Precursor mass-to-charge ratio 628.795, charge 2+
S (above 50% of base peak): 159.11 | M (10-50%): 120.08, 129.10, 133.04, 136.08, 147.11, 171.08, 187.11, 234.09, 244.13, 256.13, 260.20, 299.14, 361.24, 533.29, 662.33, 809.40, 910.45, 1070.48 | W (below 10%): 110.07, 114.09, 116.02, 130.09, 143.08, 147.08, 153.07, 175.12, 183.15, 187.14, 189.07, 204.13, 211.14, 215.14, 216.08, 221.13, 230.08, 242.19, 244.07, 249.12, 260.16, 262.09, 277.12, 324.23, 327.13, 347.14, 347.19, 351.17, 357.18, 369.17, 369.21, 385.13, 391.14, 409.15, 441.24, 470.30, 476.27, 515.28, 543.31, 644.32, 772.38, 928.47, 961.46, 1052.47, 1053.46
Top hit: SVC(cam)TFEGN(deam)TLK
Match confidence: 99%
PTMs: carbamidomethylation on C3 and deamidation on N8 | Backbone bonds with an ion: 9 of 10 | Observed mass: 1255.575 Da | Order not shown by the fragments: S1-V2
Fragment matches:
ion	m/z
Imm-F	120.08
y1-H2O	129.10
y1-NH3	130.09
Imm-C(cam)	133.04
y1	147.11
a2	159.11
b2	187.11
int TL-CO	187.14
int TL	215.14
int TF-CO	221.13
int C(cam)T-CO	234.09
y2-H2O	242.19
int C(cam)T-H2O	244.07
int TF	249.12
y2	260.20
int C(cam)T	262.09
int FE	277.12
b3	347.14
y3	361.24
int C(cam)TF-H2O	391.14
int C(cam)TF	409.15
y4	476.27
y5-H2O	515.28
y5	533.29
y6-H2O	644.32
y6	662.33
y7	809.40
y8	910.45
y9-H2O	1052.47
y9-NH3	1053.46
y9	1070.48

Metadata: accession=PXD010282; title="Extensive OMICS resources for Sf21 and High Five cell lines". The study covers Spodoptera frugiperda and Trichoplusia ni. The proteins had been digested by trypsin. Fragments with a clear isotope pattern were recalculated as singly charged ions.